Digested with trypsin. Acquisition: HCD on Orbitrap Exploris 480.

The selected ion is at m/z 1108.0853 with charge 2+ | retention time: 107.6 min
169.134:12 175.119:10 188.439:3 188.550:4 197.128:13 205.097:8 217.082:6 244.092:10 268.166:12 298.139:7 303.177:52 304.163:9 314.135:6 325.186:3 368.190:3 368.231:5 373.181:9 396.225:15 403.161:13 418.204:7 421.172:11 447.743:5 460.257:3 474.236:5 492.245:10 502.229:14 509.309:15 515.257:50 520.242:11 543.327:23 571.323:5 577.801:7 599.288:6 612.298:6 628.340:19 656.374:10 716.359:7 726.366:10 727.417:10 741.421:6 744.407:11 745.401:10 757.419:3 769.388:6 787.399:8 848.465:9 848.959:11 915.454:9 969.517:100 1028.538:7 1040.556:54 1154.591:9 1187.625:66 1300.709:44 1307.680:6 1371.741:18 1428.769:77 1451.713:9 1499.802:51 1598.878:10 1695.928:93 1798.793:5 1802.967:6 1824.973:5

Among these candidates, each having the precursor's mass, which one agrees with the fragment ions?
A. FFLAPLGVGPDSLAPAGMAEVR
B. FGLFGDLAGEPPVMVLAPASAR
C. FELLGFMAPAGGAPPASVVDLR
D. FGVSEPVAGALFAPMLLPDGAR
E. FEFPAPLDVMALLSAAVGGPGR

D: FGVSEPVAGALFAPMLLPDGAR. Count the b and y ions that match: 1 for A, 2 for B, 1 for C, 24 for D and 1 for E.

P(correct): 0.99
Matched peaks:
y9 969.517
y17 1695.928
y14 1428.769
y11 1187.625
y10 1040.556
y3 303.177
y15 1499.802
y5 515.257
y12 1300.709
y6 628.340
y13 1371.741
internal-PVAGAL 509.309
internal-PVAGA 396.225
b5-H2O 502.229
internal-PV 197.128
internal-PV-CO 169.134
internal-PVA 268.166
y17++ 13C 848.959
b5 520.242
y16 1598.878
y1 175.119
a5 492.245
internal-DGA 244.092
b3 304.163
b10 915.454
y17++ 848.465
b2 205.097
b8 787.399
b11 1028.538
b7 716.359
y4 418.204
internal-SE 217.082
b6-H2O 599.288
b8-H2O 769.388
y7 741.421
internal-SEP 314.135
y18 1824.973
internal-PVAG 325.186